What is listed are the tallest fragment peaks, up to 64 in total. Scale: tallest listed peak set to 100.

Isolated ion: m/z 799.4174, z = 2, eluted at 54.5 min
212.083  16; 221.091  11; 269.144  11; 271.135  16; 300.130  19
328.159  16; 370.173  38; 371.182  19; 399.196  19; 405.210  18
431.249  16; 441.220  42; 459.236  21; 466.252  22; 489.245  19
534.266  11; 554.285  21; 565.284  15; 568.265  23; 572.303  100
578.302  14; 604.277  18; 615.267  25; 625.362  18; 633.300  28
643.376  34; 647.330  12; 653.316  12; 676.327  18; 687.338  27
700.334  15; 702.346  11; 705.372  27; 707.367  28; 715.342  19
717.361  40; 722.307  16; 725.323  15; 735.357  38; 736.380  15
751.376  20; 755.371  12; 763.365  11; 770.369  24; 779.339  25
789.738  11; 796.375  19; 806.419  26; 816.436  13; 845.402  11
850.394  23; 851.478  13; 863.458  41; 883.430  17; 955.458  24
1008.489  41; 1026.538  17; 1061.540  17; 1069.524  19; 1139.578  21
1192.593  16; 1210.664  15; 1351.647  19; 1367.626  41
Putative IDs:
- GATASALYGYLAGNGVL | 50%
Observed mass: 1596.820 Da
Peak assignments:
212.083  16 = ?; 221.091  11 = ?; 269.144  11 = ?; 271.135  16 = ?; 300.130  19 = internal-AGNG
328.159  16 = ?; 370.173  38 = b5-H2O; 371.182  19 = ?; 399.196  19 = ?; 405.210  18 = ?
431.249  16 = ?; 441.220  42 = ?; 459.236  21 = ?; 466.252  22 = ?; 489.245  19 = ?
534.266  11 = ?; 554.285  21 = b7-H2O; 565.284  15 = ?; 568.265  23 = ?; 572.303  100 = b7
578.302  14 = ?; 604.277  18 = ?; 615.267  25 = ?; 625.362  18 = ?; 633.300  28 = ?
643.376  34 = y7; 647.330  12 = ?; 653.316  12 = ?; 676.327  18 = ?; 687.338  27 = ?
700.334  15 = ?; 702.346  11 = ?; 705.372  27 = ?; 707.367  28 = ?; 715.342  19 = ?
717.361  40 = b8-H2O; 722.307  16 = ?; 725.323  15 = ?; 735.357  38 = b8; 736.380  15 = ?
751.376  20 = ?; 755.371  12 = ?; 763.365  11 = ?; 770.369  24 = ?; 779.339  25 = ?
789.738  11 = ?; 796.375  19 = ?; 806.419  26 = ?; 816.436  13 = ?; 845.402  11 = ?
850.394  23 = ?; 851.478  13 = ?; 863.458  41 = y9; 883.430  17 = ?; 955.458  24 = b10
1008.489  41 = ?; 1026.538  17 = y10; 1061.540  17 = ?; 1069.524  19 = ?; 1139.578  21 = b12
1192.593  16 = ?; 1210.664  15 = y12; 1351.647  19 = ?; 1367.626  41 = ?

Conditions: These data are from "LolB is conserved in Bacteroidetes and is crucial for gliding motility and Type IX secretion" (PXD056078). Origin (species): Flavobacterium johnsoniae. Enzymatic digestion was performed using trypsin. Spectra from timsTOF Pro.